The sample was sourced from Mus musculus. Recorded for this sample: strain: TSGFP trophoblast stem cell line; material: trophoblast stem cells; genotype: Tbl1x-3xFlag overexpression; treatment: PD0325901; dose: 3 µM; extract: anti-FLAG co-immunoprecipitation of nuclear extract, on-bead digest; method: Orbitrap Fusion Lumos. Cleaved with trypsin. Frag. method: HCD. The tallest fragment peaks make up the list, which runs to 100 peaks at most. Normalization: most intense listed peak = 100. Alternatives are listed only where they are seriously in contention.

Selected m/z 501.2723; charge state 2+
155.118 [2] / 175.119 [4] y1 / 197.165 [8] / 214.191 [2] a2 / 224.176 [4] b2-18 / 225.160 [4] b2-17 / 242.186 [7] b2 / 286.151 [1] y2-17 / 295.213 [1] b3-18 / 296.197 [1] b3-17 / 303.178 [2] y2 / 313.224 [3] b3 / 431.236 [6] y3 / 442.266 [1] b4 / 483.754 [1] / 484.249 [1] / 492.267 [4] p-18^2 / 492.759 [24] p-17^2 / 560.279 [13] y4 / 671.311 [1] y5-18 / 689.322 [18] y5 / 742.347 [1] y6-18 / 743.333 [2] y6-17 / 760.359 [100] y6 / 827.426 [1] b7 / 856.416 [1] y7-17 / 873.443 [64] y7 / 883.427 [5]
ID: KLAEEQQR
Assignment confidence: very high
Mods: none; Elemental formula: C41H72N14O15; Precursor error: -0.1 ppm; Bond coverage: 7 of 7; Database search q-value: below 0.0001; Precursor neutral mass: 1000.530 Da; Order not fixed by the main ion series: none